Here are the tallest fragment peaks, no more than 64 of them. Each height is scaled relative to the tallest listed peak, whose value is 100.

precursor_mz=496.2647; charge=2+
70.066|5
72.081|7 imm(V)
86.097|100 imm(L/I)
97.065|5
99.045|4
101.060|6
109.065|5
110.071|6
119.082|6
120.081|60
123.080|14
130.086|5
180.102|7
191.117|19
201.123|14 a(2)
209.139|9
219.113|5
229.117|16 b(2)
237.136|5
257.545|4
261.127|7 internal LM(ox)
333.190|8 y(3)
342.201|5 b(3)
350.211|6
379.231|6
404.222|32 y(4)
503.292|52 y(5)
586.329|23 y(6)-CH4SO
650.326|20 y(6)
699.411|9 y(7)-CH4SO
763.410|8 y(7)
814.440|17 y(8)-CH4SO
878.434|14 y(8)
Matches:
1) LDLM(ox)VAGTR [0.99]
Calculated mass: 990.5168 Da | Matched intensity: 65% | Bond coverage: 6 of 8 | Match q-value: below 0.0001 | Precursor neutral mass: 990.515 Da | Order not fixed by the main ion series: G7-R9

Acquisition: The sample was obtained from Chlamydomonas reinhardtii. The sample: material: soluble secretome of mating gametes; extract: SDS-PAGE gel slice, tryptic digest. The enzyme used for digestion was trypsin. What were the spectra measured on? Orbitrap Fusion.